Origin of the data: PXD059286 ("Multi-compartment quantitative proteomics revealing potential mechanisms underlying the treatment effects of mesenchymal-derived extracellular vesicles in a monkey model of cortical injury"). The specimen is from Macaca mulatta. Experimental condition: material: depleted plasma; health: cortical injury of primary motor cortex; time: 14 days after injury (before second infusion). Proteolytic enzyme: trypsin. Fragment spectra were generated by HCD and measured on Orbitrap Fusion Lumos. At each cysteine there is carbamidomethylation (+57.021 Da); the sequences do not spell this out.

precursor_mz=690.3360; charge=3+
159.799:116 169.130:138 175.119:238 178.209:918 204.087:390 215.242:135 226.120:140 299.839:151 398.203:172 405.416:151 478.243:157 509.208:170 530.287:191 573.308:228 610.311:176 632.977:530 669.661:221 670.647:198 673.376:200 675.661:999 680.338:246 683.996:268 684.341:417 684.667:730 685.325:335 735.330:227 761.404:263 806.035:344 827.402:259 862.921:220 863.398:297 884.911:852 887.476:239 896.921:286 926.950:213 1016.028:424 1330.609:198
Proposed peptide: TAKDALTSVQESQVAQQAR with a calcium ion in place of two protons (+37.947 Da); the site is not settled (40%)
Measured neutral mass: 2067.986 Da
Peak labels:
884.911 → y16 2+
684.667 → precursor-NH3 3+
632.977 → y17 3+
684.341 → precursor-H2O 3+
827.402 → y15 2+
887.476 → b9
175.119 → y1
573.308 → y5
735.330 → y13 2+
398.203 → b4-H2O